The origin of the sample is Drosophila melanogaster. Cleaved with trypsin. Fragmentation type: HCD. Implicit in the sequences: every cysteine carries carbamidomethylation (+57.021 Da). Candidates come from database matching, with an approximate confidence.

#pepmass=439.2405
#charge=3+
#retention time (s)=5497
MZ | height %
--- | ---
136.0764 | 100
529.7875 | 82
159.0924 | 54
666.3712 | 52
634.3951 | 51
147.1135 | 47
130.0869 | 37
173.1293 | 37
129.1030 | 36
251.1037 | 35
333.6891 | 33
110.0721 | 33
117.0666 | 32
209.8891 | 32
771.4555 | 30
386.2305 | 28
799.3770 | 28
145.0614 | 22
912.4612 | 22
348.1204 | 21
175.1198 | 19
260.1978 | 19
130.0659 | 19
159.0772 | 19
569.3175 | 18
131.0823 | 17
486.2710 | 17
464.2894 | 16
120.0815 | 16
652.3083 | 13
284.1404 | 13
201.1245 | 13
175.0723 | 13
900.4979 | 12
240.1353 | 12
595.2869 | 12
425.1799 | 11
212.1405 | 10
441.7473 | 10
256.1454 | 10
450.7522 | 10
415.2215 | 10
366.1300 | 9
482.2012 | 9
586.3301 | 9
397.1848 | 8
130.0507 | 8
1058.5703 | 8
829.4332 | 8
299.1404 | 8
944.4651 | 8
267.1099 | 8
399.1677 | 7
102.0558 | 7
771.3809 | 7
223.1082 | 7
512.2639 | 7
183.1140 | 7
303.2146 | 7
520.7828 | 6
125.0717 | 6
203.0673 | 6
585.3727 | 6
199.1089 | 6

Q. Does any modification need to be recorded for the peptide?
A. No modification to report.

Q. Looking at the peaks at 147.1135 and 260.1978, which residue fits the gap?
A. Difference 113.0843, in line with leucine or isoleucine (L/I) (residue mass 113.0841).

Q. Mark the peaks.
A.
147.1135 → y1 +K
260.1978 → y2 +L
464.2894 → y4 +GF
634.3951 → y6 +GI
771.4555 → y7 +H
386.2305 → y7^2
900.4979 → y8 +E
450.7522 → y8^2
486.2710 → y9^2 +A
1058.5703 → y10 +S
529.7875 → y10^2
586.3301 → y11^2 +I
145.0614 → b2 +GS
129.1030 → y1-18
130.0869 → y1-17
441.7473 → y8-18^2
520.7828 → y10-18^2
240.1353 → b3-18
117.0666 → a2
425.1799 → int SAEH
102.0558 → imm(E)
110.0721 → imm(H)
120.0815 → imm(F)

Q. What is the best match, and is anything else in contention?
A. {"GSISAEHGIGFLK": "high, 99%"}
Probable second peptide in the scan: DSYYPWDYPEHKR (4+, m/z 439.70): y1 175.1198, b2 203.0673, y2 303.2146, b3 366.1300, y4 569.3175, y5 666.3712, y6 829.4332, y7 944.4651